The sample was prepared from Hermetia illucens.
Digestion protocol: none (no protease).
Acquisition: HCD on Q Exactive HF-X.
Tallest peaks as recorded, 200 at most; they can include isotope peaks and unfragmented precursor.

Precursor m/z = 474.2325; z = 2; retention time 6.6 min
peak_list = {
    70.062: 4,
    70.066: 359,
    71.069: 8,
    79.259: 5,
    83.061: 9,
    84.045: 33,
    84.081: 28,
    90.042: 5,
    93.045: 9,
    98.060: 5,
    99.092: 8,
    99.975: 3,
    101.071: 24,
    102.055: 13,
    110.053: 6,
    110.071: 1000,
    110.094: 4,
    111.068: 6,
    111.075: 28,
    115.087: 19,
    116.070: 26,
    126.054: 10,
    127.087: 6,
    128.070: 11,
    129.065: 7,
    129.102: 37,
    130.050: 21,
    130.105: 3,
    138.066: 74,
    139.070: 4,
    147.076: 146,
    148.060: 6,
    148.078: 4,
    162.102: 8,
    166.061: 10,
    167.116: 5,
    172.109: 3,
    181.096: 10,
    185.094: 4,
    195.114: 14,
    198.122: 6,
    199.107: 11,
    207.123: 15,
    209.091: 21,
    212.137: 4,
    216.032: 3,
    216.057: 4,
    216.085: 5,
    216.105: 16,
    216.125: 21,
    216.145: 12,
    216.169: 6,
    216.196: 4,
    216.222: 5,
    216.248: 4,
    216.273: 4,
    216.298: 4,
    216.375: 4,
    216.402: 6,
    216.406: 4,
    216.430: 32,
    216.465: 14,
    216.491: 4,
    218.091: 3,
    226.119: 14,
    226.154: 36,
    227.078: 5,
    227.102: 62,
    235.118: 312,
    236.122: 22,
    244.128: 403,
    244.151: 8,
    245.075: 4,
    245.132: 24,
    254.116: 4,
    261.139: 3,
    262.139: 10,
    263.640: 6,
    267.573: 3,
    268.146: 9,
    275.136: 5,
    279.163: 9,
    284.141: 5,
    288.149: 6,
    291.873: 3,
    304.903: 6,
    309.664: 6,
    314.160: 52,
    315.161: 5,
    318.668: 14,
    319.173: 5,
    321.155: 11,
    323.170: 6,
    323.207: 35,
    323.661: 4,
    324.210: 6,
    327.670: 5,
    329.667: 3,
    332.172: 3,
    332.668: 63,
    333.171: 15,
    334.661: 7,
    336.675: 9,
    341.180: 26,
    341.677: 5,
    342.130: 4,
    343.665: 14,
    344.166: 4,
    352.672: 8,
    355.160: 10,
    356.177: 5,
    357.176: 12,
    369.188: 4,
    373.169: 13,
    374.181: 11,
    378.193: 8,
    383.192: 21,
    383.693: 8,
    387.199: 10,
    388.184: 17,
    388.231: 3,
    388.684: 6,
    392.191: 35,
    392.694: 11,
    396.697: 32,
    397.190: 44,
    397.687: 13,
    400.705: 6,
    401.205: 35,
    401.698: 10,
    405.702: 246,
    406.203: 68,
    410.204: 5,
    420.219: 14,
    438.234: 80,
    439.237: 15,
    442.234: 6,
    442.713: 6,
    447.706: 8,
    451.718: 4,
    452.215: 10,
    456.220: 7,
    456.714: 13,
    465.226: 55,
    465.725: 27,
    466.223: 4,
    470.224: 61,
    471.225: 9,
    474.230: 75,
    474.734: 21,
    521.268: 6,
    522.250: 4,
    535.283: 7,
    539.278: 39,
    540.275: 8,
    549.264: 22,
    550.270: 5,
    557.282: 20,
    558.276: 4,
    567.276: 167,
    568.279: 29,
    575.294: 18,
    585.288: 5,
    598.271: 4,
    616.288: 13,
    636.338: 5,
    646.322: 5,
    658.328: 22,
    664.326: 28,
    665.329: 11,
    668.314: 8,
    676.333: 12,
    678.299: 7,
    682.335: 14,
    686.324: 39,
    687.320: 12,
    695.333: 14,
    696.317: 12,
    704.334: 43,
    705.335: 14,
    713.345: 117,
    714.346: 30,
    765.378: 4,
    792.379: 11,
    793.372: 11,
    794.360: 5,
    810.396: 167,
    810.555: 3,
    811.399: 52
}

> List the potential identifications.
HPPKDEPQ, firm

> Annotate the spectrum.
P immonium (70.066), P immonium+i (71.069), E-H2O immonium (84.045), K-NH3 immonium (84.081), Q immonium (101.071), E immonium (102.055), H immonium (110.071), H immonium+i (111.075), y1-H2O (129.065), y1-NH3 (130.050), y1 (147.076), y1+i (148.078), int. PP-CO (167.116), int. PP (195.114), a2 (207.123), y2-H2O (226.119), int. PK (226.154), y2-NH3 (227.102), b2 (235.118), b2+i (236.122), y2 (244.128), int. DE (245.075), y2+i (245.132), b5(2+) (288.149), b3-H2O (314.160), b3-H2O+i (315.161), int. PPK (323.207), int. PPK+i (324.210), b3 (332.172), int. PKD (341.180), int. DEP (342.130), b6-H2O(2+) (343.665), b6-H2O(2+)+i (344.166), b6(2+) (352.672), y3-H2O (355.160), y6(2+) (357.176), y3 (373.169), b7-H2O(2+) (392.191), b7-H2O(2+)+i (392.694), y7-H2O(2+) (396.697), y7-NH3(2+) (397.190), y7(2+) (405.702), y7(2+)+i (406.203), int. PPKD (438.234), int. PPKD+i (439.237), parent-H2O(2+) (465.226), parent-H2O(2+)+i (465.725), parent-H2O(2+)+2i (466.223), int. PKDE (470.224), int. PKDE+i (471.225), parent(2+) (474.230), parent(2+)+i (474.734), b5-H2O (557.282), int. PPKDE (567.276), int. PPKDE+i (568.279), b5 (575.294), y5 (616.288), int. PPKDEP (664.326), int. PPKDEP+i (665.329), b6-H2O (686.324), y6-H2O (695.333), y6-NH3 (696.317), b6 (704.334), b6+i (705.335), y6 (713.345), y6+i (714.346), y7-H2O (792.379), y7-NH3 (793.372), y7 (810.396), y7+i (811.399)